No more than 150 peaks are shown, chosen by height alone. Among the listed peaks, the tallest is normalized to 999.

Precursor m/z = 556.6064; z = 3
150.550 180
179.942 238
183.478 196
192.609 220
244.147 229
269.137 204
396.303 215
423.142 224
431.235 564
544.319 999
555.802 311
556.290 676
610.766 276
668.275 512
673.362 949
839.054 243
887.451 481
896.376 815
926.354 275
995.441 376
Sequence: KYESC(+57.02)IDVEIQQR
Conf.: firm, 99%
Lower-ranked matches: none found
Precursor error: -0.7 ppm
Cleavages seen: 6 of 12
Precursor neutral mass: 1666.797 Da
Residues whose order the peaks leave open: K1-C5, Q11-R13
Fragment annotation: y3 at 431.24, y4 at 544.32, y5 at 673.36, y7 at 887.45, b5 at 668.28, b7 at 896.38, b8 at 995.44

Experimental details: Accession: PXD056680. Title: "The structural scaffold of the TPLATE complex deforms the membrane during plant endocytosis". The biological source of the sample is Arabidopsis thaliana. Protein cleavage by trypsin.